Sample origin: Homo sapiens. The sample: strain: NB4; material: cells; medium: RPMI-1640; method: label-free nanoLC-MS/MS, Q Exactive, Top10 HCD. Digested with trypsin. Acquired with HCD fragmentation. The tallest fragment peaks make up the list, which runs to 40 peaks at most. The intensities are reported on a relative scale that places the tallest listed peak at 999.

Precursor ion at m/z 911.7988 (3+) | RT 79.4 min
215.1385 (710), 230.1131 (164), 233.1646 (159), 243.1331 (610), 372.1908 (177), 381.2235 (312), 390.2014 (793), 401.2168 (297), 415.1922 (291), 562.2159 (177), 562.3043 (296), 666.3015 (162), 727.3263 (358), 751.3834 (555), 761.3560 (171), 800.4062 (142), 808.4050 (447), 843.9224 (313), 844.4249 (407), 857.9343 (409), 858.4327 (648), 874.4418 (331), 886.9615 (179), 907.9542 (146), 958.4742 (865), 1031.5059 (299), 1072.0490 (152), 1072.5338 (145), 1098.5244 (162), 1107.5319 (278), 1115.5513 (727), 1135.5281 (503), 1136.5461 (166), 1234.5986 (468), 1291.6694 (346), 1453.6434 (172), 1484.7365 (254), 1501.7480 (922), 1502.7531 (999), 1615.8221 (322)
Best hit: EIFISNITQANPGIVTC[Carbamidomethyl]LENHPHK with an M+1 precursor
Conf.: probable
Calculated monoisotopic mass: 2731.3752 Da
Intensity explained: 70%
Bond coverage: 14 of 23
From protein: Ubiquitin-like modifier-activating enzyme 6 (UBA6, A0AVT1)
Taxon: Homo sapiens
Measured neutral mass: 2732.375 Da (M+1 peak)
Stretches of unproven order: E1-I2, N6-I7, P12-I14, T16-C17, E19-H21, P22-K24
Annotation:
215.1385: a2
230.1131: int. TQ
243.1331: b2
372.1908: b3-H2O
381.2235: y3
390.2014: b3
415.1922: int. TQAN
751.3834: y13(2+)
761.3560: y6
800.4062: b7-NH3
808.4050: y14(2+)
843.9224: y15(2+)
844.4249: y15(2+) M+1
874.4418: y7
907.9542: y16(2+)
958.4742: y17(2+)
1072.0490: y19(2+)
1115.5513: y20(2+)
1135.5281: y9
1234.5986: y10
1484.7365: y13-NH3
1501.7480: y13
1502.7531: y13 M+1